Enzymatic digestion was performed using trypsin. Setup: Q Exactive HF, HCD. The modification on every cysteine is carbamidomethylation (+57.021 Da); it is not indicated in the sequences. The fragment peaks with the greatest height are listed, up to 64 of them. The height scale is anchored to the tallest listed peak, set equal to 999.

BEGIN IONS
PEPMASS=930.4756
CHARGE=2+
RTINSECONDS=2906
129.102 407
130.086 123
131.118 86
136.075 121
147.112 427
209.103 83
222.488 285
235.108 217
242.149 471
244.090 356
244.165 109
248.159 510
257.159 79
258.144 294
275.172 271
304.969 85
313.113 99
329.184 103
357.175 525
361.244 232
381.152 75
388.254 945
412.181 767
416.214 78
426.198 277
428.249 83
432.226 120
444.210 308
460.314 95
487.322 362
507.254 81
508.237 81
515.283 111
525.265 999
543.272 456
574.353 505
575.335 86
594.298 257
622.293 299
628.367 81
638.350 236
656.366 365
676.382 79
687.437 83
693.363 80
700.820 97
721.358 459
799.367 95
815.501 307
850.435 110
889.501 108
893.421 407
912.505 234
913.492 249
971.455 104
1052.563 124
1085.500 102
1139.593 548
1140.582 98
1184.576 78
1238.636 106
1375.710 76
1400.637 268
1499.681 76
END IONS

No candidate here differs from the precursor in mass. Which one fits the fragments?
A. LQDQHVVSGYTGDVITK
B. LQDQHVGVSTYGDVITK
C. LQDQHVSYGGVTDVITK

Final answer: C, LQDQHVSYGGVTDVITK.

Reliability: very high
Peak assignments: 129.10 y1-H2O | 130.09 y1-NH3 | 136.08 imm(Y) | 147.11 y1 | 242.15 b2 | 248.16 y2 | 258.14 int(GVT) | 329.18 a3 | 357.18 b3 | 361.24 y3 | 381.15 int(DQH) | 460.31 y4 | 575.34 y5 | 594.30 a5 | 622.29 b5 | 676.38 y6 | 693.36 a6 | 700.82 b13++ | 721.36 b6 | 889.50 y9 | 971.46 b8 | 1052.56 y10 | 1085.50 b10 | 1139.59 y11 | 1184.58 b11 | 1375.71 y13 | 1400.64 b13